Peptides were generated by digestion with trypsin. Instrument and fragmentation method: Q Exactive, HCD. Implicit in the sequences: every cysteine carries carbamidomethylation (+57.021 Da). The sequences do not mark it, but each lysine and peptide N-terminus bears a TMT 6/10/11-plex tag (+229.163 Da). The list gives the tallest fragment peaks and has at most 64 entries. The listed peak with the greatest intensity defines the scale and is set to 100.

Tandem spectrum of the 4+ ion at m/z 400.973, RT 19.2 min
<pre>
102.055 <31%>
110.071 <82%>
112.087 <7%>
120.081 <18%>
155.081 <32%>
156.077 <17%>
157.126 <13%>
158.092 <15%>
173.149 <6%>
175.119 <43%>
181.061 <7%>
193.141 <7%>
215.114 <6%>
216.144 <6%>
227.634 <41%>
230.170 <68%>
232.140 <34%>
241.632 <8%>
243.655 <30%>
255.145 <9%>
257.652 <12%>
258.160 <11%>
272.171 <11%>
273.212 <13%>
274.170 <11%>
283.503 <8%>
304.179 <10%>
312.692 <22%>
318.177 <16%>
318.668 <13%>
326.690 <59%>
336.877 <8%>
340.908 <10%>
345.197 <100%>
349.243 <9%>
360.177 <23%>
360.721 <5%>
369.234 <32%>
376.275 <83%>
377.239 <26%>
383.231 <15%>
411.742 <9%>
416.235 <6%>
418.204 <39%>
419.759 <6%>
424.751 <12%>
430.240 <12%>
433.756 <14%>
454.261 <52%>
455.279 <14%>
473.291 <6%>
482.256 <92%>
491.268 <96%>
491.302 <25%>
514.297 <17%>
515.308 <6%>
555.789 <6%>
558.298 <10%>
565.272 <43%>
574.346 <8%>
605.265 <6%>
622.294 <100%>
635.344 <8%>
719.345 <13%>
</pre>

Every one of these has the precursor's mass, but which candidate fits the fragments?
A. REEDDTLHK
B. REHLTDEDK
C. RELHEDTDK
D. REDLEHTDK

B, namely REHLTDEDK. b and y ions matched: 3 for A, 9 for B, 6 for C and 5 for D.

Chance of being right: 0.99
Explained peaks:
y1+ 376.275
y2+ 491.302
b2+ 515.308
b2++ 258.160
b3++ 326.690
b4++ 383.231
b5++ 433.756
b6++ 491.268
b7++ 555.789
y2-H2O+ 473.291
b3-NH3+ 635.344
b3-NH3++ 318.177
b5-H2O++ 424.751
Imm-E 102.055
Imm-H 110.071
Imm-R-NH3 112.087
intact tag 230.170